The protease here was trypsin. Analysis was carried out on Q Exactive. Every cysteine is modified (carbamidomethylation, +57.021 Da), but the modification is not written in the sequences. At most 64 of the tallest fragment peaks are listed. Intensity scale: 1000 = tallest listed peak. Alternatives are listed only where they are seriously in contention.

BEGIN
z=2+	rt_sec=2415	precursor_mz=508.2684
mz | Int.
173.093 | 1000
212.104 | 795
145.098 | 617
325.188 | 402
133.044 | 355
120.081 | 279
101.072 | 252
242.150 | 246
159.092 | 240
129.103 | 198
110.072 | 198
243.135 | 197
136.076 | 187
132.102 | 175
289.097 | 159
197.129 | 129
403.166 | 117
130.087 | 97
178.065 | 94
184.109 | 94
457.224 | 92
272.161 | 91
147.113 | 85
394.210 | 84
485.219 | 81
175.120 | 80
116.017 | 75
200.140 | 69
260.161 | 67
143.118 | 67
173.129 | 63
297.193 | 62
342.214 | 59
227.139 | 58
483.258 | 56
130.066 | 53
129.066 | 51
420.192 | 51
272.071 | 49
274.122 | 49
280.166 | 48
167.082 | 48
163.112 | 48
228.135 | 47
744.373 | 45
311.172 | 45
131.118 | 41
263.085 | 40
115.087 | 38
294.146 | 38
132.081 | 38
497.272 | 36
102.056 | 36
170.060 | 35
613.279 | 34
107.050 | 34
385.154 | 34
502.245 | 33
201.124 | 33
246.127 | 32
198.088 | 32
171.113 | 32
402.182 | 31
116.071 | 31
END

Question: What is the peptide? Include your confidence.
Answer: TAVPNLCQL, confident

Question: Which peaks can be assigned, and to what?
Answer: 132.102 [y1] | 260.161 [y2] | 420.192 [y3] | 744.373 [y6] | 173.093 [b2] | 272.161 [b3] | 483.258 [b5] | 242.150 [y2-H2O] | 243.135 [y2-NH3] | 402.182 [y3-H2O] | 403.166 [y3-NH3] | 145.098 [a2] | 311.172 [int VPN] | 325.188 [int PNL] | 485.219 [int PNLC] | 613.279 [int PNLCQ] | 101.072 [imm Q] | 133.044 [imm C(cam)]

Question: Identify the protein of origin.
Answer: Serotransferrin (TF, P27425), residues 181 to 189 (other genes whose proteins hold it: 1).

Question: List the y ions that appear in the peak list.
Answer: y1, y2, y3 and y6.

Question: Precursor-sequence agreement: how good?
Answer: Computed m/z 508.2657, giving +5.3 ppm error.